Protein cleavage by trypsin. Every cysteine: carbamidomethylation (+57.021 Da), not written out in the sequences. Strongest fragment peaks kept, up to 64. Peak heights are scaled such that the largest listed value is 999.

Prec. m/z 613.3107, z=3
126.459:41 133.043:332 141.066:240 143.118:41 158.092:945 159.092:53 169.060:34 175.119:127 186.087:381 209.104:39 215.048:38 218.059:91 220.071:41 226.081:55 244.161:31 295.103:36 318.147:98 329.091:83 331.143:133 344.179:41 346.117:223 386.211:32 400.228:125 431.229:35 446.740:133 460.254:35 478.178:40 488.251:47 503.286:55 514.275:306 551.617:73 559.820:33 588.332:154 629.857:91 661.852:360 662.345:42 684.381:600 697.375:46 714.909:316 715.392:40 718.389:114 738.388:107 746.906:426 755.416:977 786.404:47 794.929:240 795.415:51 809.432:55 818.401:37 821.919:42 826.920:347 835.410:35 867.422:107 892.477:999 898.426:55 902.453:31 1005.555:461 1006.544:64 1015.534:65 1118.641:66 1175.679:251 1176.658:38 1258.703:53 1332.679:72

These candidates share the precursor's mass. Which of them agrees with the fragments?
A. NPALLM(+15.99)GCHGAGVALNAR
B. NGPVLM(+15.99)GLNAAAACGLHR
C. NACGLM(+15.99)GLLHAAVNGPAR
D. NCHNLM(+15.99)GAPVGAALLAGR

C. Matched fragment ions of the b and y series: 1 for A, 1 for B, 19 for C and 1 for D.

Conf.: 99%
Fragment matches: C(cam) immonium 133.04 | a_2 158.09 | b_2-NH3 169.06 | y_1 175.12 | b_2 186.09 | internal-HA 209.10 | internal-CG 218.06 | internal-GLM(+15.99) 318.15 | b_3-NH3 329.09 | internal-CGL 331.14 | b_3 346.12 | y_4 400.23 | internal-LM(+15.99)GL 431.23 | y_9++ 446.74 | internal-CGLM(+15.99) 478.18 | y_10++ 503.29 | y_5 514.28 | y_16+++ 551.62 | y_11++ 559.82 | y_12++ 588.33 | y_13-CH4SO++ 629.86 | y_13++ 661.85 | y_7 684.38 | y_15-CH4SO++ 714.91 | y_14++ 718.39 | y_8-NH3 738.39 | y_15++ 746.91 | y_8 755.42 | y_16-NH3++ 818.40 | y_16++ 826.92 | y_9 892.48 | y_10 1005.56 | y_11 1118.64 | y_12 1175.68 | y_13-CH4SO 1258.70